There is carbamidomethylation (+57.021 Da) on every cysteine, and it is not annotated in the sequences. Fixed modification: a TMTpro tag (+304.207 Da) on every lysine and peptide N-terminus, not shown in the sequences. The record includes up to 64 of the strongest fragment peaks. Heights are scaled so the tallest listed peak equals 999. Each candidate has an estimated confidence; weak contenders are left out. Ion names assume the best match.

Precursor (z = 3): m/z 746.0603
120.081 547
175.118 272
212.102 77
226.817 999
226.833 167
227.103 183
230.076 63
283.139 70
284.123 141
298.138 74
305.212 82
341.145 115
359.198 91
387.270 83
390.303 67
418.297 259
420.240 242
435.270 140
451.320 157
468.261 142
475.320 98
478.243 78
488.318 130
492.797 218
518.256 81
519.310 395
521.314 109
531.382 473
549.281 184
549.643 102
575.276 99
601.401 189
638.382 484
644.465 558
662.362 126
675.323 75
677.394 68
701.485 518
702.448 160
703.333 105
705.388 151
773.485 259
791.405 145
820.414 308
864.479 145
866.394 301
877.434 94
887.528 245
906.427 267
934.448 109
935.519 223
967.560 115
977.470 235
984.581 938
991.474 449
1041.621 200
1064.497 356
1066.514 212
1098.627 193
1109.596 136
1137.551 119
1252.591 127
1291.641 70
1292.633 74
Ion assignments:
  120.081 imm. F
  175.118 y1
  230.076 internal DGG
  283.139 internal PNA
  305.212 whole tag
  387.270 y3
  420.240 b1
  488.318 y4
  492.797 y9²⁺
  519.310 b2
  601.401 y5
  677.394 a3
  702.448 y6
  705.388 b3
  773.485 y7
  820.414 b4
  877.434 b5
  887.528 y8
  934.448 b6
  967.560 y9-NH3
  984.581 y9
  991.474 b7
  1098.627 y10
  1252.591 b9
Top candidate: DVWDGGGFNPNATLTVLR
Match probability: 99%
Mods: only the fixed ones | Formula: C94[13C]7H155N25[15N]2O30 | Monoisotopic mass: 2235.1609 Da | Precursor mass error: -0.8 ppm | Bond coverage: 16 of 17 | From protein: Cis/trans isomerase (cti, Q6MMH8) | Position in protein: 473-490 | Species: Bdellovibrio bacteriovorus | Order taken from the database: V16-L17

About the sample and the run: Sample from Bdellovibrio bacteriovorus HD100. Conditions of this sample: strain: HD100 and K-12 MG1655; material: cell pellet; genotype: wild type; medium: Ca/HEPES buffer. Proteolysis was carried out with trypsin. Instrument of acquisition: Orbitrap Fusion Lumos.